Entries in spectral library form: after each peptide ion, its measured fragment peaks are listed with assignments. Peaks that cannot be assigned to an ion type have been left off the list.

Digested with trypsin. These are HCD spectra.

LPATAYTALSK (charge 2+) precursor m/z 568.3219
129.10 -- 100 y1-H2O
130.09 -- 30 y1-NH3
136.08 -- 46 immonium Y
147.11 -- 51 y1
183.15 -- 52 a2
211.14 -- 43 b2
216.14 -- 11 y2-H2O
234.15 -- 41 y2
252.14 -- 13 PAT-H2O internal
270.15 -- 23 PAT internal
282.18 -- 9 b3
341.19 -- 13 PATA internal
347.23 -- 20 y3
418.27 -- 15 y4
502.78 -- 41 y10-H2O++
511.78 -- 44 y10++
519.31 -- 25 y5
682.38 -- 40 y6
735.41 -- 8 y7-H2O
753.42 -- 41 y7
854.47 -- 93 y8
907.49 -- 15 y9-H2O
925.50 -- 86 y9
1022.56 -- 22 y10
Reliability: 99%

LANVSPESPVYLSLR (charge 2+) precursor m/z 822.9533
136.08 -- 25 immonium Y
157.13 -- 9 a2
158.09 -- 3 y1-NH3
169.10 -- 6 VS-H2O internal
169.13 -- 3 PV-CO internal
173.13 -- 5 LS-CO internal
175.12 -- 25 y1
183.11 -- 3 LS-H2O internal
185.09 -- 4 SP internal
185.13 -- 19 b2
186.09 -- 10 AN internal
186.12 -- 17 NV-CO internal
187.11 -- 4 VS internal
197.13 -- 6 PV internal
199.11 -- 4 PE-CO internal
201.12 -- 7 LS internal
214.12 -- 15 NV internal
217.08 -- 4 ES internal
227.10 -- 7 PE internal
283.14 -- 4 NVS-H2O internal
285.16 -- 5 ANV internal
299.17 -- 44 b3
301.15 -- 7 NVS internal
314.14 -- 5 SPE internal
370.25 -- 13 a4
372.19 -- 3 ANVS internal
375.24 -- 4 y3
398.25 -- 7 b4
468.25 -- 5 b5-NH3
485.28 -- 5 b5
651.39 -- 4 y5
847.51 -- 17 y7
934.54 -- 18 y8
1063.59 -- 7 y9
1143.62 -- 3 y10-NH3
1160.64 -- 100 y10
1229.66 -- 3 y11-H2O
1247.67 -- 64 y11
1346.74 -- 8 y12
Reliability: 99%

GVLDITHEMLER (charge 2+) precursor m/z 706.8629
110.07 -- 29 immonium H
129.10 -- 93 a2
157.10 -- 65 b2
175.12 -- 39 y1
187.14 -- 6 IT-CO internal
201.13 -- 18 LD-CO internal
215.14 -- 9 IT internal
229.12 -- 23 LD internal
239.11 -- 8 TH internal
243.13 -- 5 LE internal
270.18 -- 15 b3
304.16 -- 7 y2
330.17 -- 6 DIT internal
385.21 -- 28 b4
407.70 -- 21 y6++
424.22 -- 5 b8-H2O++
458.22 -- 22 y7++
514.77 -- 9 y8++
548.29 -- 26 y4
572.28 -- 21 y9++
628.82 -- 21 y10++
629.32 -- 22 y10++ iso1
677.33 -- 36 y5
797.37 -- 6 y6-NH3
814.39 -- 72 y6
897.43 -- 7 y7-H2O
915.44 -- 100 y7
1028.52 -- 39 y8
1125.53 -- 6 y9-H2O
1143.55 -- 57 y9
1256.64 -- 19 y10
Reliability: 99%

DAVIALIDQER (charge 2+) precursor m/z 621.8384
158.09 -- 15 y1-NH3
159.08 -- 38 a2
175.12 -- 86 y1
187.07 -- 80 b2
258.15 -- 17 a3
286.14 -- 70 b3
432.22 -- 34 y3
547.25 -- 21 y4
660.33 -- 38 y5
773.42 -- 57 y6
844.46 -- 100 y7
957.55 -- 56 y8
Reliability: 99%